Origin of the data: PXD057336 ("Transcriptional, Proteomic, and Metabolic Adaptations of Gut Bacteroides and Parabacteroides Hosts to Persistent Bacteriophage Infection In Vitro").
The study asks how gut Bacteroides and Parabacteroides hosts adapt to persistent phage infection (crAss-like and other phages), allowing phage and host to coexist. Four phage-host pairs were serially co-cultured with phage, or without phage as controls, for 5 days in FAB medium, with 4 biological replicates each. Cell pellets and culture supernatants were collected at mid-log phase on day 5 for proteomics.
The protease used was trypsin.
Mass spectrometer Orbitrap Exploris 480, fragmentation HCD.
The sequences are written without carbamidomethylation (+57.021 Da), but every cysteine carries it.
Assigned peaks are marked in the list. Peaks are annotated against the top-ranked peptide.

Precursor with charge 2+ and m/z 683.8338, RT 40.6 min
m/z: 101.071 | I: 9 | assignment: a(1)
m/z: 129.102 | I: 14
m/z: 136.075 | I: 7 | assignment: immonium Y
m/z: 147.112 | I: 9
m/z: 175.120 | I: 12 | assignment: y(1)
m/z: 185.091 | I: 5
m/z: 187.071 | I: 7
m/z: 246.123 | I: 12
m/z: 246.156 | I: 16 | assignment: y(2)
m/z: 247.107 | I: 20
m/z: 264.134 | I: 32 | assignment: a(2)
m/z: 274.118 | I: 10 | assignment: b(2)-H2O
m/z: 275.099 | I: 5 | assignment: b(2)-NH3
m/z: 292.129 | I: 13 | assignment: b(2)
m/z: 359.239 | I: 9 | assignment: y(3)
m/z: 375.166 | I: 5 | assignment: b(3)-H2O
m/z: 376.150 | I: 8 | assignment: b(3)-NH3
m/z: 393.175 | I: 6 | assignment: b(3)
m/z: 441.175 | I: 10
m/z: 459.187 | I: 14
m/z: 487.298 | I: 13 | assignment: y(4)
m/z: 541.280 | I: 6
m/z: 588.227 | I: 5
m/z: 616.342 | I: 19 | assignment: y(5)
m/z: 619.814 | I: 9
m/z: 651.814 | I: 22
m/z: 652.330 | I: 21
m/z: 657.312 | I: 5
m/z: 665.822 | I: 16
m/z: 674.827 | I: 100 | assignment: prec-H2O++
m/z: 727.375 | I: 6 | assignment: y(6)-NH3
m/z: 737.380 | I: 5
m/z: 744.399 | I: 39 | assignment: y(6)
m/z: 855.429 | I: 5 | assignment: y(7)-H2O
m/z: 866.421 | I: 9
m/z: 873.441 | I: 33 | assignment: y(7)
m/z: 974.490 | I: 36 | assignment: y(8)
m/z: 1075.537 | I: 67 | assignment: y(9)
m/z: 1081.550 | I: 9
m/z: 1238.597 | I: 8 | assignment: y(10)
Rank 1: QYTTEQEQIAR, 99%
Molecular formula: C57H91N17O22; Explained intensity: 70%; Bond coverage: 10 of 10; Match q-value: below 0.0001; Observed mass: 1365.653 Da; Order taken from the database: none